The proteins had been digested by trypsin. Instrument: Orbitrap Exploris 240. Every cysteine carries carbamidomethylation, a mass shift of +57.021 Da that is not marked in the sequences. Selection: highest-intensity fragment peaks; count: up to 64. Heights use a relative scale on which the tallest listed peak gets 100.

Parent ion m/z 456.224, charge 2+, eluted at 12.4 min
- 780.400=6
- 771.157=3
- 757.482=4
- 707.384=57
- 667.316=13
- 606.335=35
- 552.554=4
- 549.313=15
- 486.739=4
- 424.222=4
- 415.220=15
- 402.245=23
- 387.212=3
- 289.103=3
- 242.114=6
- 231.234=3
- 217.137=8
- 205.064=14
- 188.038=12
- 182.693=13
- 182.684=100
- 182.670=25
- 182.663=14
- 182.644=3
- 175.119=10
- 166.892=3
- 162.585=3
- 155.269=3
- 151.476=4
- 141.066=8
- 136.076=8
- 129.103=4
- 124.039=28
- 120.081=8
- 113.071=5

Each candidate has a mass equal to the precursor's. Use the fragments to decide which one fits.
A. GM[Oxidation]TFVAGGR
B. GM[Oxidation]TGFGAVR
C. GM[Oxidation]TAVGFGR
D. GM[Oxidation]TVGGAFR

Option: B; peptide: GM[Oxidation]TGFGAVR. Matched b and y ions: 4 for A, 6 for B, 4 for C and 4 for D.

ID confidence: 0.99
Assignments:
mz,ion
175.119,y1
402.245,y4
549.313,y5
606.335,y6
707.384,y7
205.064,b2
141.066,b2-CH4SO
242.114,b3-CH4SO
424.222,precursor-CH4SO++
120.081,F immonium